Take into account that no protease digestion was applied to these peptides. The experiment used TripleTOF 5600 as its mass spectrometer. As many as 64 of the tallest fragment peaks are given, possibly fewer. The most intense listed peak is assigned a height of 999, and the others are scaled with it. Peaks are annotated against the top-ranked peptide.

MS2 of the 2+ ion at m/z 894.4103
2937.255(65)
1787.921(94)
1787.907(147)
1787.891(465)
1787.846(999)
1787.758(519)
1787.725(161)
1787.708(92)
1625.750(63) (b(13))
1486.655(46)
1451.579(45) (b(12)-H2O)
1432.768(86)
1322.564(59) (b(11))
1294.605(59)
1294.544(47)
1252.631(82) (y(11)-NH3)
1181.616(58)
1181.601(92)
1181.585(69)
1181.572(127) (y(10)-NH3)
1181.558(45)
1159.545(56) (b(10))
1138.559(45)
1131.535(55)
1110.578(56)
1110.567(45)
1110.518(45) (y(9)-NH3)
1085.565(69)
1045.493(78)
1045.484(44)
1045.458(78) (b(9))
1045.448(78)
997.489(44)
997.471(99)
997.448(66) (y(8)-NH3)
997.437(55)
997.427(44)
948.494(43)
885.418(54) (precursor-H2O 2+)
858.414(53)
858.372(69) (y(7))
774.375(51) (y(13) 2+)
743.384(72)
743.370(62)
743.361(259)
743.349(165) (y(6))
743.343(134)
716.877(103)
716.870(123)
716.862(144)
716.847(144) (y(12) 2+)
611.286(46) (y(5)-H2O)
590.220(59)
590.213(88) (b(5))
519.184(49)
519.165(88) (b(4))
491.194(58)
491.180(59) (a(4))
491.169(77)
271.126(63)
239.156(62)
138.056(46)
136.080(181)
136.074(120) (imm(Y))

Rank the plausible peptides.
* (pyro)-QEDYAAIRDNYFRSG, probability 99%

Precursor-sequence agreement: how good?
Theoretical m/z = 894.4028, thus error = +8.4 ppm.

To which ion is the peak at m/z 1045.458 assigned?
m/z 1045.458, ion b(9), the first 9 residues (QEDYAAIRD), charge 1+.

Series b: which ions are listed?
b4, b5, b9, b10, b11 and b13.